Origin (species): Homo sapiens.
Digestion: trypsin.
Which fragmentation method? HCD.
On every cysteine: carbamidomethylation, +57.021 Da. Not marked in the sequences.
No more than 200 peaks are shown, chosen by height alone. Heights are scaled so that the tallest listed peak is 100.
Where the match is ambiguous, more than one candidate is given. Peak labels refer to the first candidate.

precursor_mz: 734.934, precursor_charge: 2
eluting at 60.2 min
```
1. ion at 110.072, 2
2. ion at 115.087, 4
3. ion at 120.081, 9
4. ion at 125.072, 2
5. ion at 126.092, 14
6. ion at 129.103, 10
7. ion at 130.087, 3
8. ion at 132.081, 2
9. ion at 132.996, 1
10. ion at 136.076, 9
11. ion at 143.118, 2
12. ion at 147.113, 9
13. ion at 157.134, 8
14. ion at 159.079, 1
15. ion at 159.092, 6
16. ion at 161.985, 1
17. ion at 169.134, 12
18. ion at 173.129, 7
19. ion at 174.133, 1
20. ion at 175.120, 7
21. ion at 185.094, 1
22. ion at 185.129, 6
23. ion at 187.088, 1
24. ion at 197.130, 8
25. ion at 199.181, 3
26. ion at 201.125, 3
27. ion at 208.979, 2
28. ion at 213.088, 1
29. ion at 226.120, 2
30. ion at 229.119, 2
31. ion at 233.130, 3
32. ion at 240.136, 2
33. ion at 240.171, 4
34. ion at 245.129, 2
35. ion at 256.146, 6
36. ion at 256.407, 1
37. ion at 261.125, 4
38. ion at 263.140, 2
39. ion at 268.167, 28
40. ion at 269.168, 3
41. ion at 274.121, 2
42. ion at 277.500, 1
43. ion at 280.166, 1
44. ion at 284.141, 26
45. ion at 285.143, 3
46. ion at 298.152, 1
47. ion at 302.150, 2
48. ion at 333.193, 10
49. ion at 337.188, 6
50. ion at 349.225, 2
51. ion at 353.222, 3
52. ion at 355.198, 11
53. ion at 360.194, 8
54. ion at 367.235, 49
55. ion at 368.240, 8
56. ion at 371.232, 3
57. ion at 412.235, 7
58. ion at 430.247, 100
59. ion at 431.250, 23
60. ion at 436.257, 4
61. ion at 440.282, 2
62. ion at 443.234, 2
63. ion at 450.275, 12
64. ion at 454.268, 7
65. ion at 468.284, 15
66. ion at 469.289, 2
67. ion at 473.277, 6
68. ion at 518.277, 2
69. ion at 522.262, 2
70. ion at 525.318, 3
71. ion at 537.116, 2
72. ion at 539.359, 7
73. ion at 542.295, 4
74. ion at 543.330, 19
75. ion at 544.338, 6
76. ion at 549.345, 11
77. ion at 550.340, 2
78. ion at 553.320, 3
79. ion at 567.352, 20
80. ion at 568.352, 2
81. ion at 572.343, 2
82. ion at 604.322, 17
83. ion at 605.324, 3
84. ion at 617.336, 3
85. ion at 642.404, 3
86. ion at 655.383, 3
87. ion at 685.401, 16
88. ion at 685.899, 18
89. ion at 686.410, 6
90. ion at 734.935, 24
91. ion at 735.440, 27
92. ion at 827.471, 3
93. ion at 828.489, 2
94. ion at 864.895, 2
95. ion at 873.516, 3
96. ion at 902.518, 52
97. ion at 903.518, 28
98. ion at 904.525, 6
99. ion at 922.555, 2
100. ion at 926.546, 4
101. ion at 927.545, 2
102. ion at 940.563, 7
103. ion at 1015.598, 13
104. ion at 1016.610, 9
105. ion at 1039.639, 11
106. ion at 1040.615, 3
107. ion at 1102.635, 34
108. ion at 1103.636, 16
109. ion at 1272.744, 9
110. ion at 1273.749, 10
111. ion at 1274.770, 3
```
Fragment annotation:
ion	m/z
y1 +K	147.11
y2 +W	333.19
y3 +P	430.25
y4 +L	543.33
y5 +V	642.40
y7 +PY	902.52
y8 +L	1015.60
y9 +S	1102.64
y10 +K(ac)	1272.74
y11^2 +P	685.40
b2 +VP	197.13
b3 +K(ac)	367.24
b4 +S	454.27
b5 +L	567.35
b7 +PY	827.47
b8 +V	926.55
y1-H2O	129.10
y1-NH3	130.09
y3-H2O	412.24
y4-H2O	525.32
b3-H2O	349.23
b4-H2O	436.26
b5-H2O	549.35
a2	169.13
a5	539.36
prec^2	734.94
SL-CO internal	173.13
SL internal	201.13
PY-CO internal	233.13
PK(ac)-CO internal	240.17
PW-CO internal	256.15
PY internal	261.13
YV internal	263.14
PK(ac) internal	268.17
PW internal	284.14
PK(ac)S-H2O internal	337.19
K(ac)SL-H2O internal	353.22
PK(ac)S internal	355.20
PYV internal	360.19
K(ac)SL internal	371.23
PK(ac)SL internal	468.28
LPYV internal	473.28
Imm-K(ac)-NH3	126.09
Imm-Y	136.08
Imm-K(ac)	143.12
Imm-W	159.09
SL-CO internal M+1	174.13
PK(ac) internal M+1	269.17
PW internal M+1	285.14
b3 M+1	368.24
y3 M+1	431.25
PK(ac)SL internal M+1	469.29
y4 M+1	544.34
b5 M+1	568.35
y11^2 M+1	685.90
prec^2 M+1	735.44
y7 M+1	903.52
y7 M+2	904.53
b8 M+1	927.55
y8 M+1	1016.61
y9 M+1	1103.64
y10 M+1	1273.75
Best match: VPK(ac)SLPYVLPWK, probability 75%; (ac)-VPKSLPYVLPWK, probability 20%
Source protein: Gametocyte-specific factor 1 (GTSF1, Q8WW33) | Location: 150-161 | Organism: Homo sapiens | Measured neutral mass: 1467.853 Da